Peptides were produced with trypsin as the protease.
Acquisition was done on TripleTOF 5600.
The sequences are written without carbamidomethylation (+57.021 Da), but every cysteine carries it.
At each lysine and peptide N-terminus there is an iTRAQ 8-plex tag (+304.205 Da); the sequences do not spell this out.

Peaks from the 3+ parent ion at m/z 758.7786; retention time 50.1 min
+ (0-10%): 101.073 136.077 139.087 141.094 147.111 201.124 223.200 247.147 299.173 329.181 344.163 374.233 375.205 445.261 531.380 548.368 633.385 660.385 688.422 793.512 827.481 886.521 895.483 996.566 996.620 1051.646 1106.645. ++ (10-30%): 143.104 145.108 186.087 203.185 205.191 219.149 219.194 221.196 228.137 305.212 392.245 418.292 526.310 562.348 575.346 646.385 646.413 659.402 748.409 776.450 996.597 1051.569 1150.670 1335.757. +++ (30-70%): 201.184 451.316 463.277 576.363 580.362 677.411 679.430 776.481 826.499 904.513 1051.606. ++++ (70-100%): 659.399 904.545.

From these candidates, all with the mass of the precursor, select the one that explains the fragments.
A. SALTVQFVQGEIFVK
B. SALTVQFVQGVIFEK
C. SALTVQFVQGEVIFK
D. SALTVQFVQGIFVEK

SALTVQFVQGIFVEK, candidate D.

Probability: 0.99
Annotated peaks: 451.316 [y1+] | 580.362 [y2+] | 679.430 [y3+] | 826.499 [y4+] | 996.597 [y6+] | 392.245 [b1+] | 463.277 [b2+] | 576.363 [b3+] | 677.411 [b4+] | 776.481 [b5+] | 904.545 [b6+] | 1051.606 [b7+] | 1150.670 [b8+] | 1335.757 [b10+] | 562.348 [y2-H2O+] | 1106.645 [y7-H2O+] | 659.402 [b4-H2O+] | 886.521 [b6-H2O+] | 548.368 [a3+] | 186.087 [internal-QG] | 201.124 [internal-TV] | 299.173 [internal-QGI] | 329.181 [internal-TVQ] | 375.205 [internal-VQF] | 305.212 [intact tag]